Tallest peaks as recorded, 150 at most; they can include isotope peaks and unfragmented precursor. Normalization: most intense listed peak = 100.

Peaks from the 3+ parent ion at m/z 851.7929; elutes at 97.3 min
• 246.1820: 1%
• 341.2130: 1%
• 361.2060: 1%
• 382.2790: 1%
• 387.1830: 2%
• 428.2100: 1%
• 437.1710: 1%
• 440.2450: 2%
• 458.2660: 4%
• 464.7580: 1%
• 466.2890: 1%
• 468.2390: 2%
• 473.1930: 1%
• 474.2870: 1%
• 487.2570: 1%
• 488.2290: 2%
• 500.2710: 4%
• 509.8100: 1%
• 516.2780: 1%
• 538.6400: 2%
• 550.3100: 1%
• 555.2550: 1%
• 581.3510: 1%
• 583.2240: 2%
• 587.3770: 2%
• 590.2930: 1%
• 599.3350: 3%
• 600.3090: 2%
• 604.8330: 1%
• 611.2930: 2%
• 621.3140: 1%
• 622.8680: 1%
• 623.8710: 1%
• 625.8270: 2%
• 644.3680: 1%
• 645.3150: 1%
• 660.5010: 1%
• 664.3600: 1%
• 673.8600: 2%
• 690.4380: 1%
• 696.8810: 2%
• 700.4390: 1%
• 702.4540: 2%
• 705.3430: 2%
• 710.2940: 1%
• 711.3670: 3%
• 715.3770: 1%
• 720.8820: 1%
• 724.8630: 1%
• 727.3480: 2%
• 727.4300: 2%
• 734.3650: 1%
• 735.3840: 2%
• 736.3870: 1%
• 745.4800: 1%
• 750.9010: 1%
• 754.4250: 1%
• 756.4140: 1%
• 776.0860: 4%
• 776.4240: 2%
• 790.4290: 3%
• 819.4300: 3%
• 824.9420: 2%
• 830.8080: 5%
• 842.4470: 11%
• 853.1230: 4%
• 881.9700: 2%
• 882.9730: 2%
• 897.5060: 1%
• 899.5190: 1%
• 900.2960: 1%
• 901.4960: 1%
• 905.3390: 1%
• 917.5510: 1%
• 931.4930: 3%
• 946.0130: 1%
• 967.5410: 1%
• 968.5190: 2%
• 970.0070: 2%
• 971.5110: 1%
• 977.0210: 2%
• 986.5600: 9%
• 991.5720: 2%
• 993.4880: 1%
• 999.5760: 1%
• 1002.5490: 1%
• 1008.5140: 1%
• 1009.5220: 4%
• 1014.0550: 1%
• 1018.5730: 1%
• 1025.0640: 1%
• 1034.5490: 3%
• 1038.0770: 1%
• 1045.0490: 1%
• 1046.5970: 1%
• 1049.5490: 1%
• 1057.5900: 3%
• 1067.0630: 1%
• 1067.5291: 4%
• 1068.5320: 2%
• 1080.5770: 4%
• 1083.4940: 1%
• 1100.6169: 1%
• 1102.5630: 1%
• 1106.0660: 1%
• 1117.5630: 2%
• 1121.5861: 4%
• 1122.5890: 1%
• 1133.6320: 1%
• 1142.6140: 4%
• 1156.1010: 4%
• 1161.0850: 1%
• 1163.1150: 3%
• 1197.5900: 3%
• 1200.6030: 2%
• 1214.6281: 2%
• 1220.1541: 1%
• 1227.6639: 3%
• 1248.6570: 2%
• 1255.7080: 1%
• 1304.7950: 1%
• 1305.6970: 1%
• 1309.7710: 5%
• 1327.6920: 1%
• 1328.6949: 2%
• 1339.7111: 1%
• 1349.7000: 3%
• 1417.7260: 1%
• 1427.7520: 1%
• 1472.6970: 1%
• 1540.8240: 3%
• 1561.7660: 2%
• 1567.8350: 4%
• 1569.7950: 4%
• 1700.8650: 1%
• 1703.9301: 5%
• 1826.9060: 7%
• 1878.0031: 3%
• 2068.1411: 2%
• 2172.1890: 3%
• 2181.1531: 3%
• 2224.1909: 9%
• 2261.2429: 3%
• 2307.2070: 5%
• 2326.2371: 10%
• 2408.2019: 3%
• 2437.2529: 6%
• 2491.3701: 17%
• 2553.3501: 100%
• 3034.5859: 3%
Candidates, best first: unassigned
Observed mass: 2552.357 Da

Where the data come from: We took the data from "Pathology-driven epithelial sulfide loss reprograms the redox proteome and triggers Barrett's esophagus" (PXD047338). The origin of the sample is Homo sapiens. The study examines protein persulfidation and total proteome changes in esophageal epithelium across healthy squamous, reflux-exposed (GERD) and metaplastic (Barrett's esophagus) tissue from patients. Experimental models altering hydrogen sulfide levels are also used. The sample: material: esophageal biopsy. Proteolysis was carried out with trypsin. Instrument = timsTOF Pro 2.